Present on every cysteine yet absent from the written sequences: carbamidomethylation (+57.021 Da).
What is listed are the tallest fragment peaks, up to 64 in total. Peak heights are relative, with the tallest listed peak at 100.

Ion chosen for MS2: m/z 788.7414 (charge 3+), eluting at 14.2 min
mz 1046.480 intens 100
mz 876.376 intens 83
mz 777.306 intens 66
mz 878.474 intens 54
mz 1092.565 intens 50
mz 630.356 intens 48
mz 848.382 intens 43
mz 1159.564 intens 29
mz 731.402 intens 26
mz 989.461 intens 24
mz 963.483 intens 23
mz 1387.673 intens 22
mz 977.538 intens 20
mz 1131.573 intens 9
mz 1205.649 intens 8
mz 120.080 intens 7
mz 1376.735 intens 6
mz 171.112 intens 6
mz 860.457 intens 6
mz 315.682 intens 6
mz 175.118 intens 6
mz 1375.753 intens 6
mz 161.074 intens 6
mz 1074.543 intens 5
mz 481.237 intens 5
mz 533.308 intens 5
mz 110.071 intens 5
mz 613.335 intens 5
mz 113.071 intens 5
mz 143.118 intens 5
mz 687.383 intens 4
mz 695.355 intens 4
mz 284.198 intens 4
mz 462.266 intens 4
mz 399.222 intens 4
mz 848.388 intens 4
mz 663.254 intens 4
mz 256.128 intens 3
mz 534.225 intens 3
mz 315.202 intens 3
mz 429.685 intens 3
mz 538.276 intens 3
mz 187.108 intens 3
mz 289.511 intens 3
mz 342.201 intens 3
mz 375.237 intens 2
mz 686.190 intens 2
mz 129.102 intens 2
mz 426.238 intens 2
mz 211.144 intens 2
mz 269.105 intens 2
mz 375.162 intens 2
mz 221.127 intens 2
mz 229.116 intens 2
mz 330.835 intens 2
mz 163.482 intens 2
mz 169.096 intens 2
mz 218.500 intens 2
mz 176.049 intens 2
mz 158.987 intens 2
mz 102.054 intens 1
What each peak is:
mz,ion
102.054,E immonium
110.071,H immonium
120.080,F immonium
143.118,int. IG-CO
169.096,int. PA
171.112,int. IG
175.118,y1
229.116,int. LD
256.128,int. PAS
269.105,b2
284.198,int. IGL
315.682,y6++
342.201,int. LLD
375.237,y3
399.222,int. GLLD
429.685,b7-H2O++
462.266,y4
533.308,y5
534.225,b4
538.276,y10-NH3++
613.335,y6-NH3
630.356,y6
731.402,y7
777.306,b6
848.382,a7
860.457,y8-H2O
876.376,b7
878.474,y8
977.538,y9
989.461,b8
1046.480,b9
1074.543,y10-H2O
1092.565,y10
1131.573,a10
1159.564,b10
1205.649,y11
1375.753,y13
1387.673,b12
Peptide candidates:
1) HMQHENVIGLLDVFTPASSLR | very high
Modifications: none
Monoisotopic mass: 2363.2056 Da
Precursor mass error: -1.4 ppm
Matched intensity: 88%
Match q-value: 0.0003
Observed mass: 2363.202 Da
Residues whose order the peaks leave open: H1-M2, Q3-H4, E5-N6, S19-L20

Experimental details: Recorded for this sample: material: cells. Proteins were cut into peptides with trypsin. The mass spectrometer was Orbitrap Fusion Lumos.